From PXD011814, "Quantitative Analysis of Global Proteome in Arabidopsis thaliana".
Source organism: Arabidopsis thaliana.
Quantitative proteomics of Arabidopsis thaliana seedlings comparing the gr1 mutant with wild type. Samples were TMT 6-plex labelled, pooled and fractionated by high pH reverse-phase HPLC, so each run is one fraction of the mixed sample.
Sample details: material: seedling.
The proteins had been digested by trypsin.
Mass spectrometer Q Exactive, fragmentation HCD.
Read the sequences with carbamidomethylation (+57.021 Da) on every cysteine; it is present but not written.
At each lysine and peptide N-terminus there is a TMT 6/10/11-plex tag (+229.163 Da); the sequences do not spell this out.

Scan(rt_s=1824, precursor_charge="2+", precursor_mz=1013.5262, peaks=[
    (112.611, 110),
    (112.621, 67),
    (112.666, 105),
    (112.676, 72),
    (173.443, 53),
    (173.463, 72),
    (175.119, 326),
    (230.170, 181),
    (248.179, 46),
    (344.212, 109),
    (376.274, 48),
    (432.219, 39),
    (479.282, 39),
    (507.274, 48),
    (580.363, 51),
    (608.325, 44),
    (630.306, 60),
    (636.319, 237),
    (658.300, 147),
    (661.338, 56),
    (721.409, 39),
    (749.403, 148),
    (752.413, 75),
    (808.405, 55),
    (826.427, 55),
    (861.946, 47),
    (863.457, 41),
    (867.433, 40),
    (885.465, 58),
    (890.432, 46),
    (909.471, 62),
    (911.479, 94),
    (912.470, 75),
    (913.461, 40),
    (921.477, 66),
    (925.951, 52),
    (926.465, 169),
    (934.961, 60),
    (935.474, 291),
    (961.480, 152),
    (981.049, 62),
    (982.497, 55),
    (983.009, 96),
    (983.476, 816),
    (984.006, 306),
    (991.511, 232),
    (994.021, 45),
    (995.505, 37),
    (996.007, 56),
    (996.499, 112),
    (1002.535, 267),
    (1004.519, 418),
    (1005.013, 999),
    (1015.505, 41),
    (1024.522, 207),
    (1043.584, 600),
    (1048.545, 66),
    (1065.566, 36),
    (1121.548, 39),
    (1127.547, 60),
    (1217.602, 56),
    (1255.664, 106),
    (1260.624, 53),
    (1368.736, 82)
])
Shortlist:
1) NYELPDGQVITIGAER + a sodium ion in place of a proton (+21.982 Da) (site open) (confidence 40%)
Precursor neutral mass: 2025.038 Da
Matched peaks:
m/z 175.12: y1
m/z 230.17: intact tag
m/z 344.21: b1
m/z 432.22: y4
m/z 479.28: a2
m/z 507.27: b2
m/z 630.31: a3
m/z 658.30: b3
m/z 1004.52: prec-18(2+)
m/z 1005.01: prec-17(2+)
m/z 1043.58: y10
m/z 1255.66: y12
m/z 1368.74: y13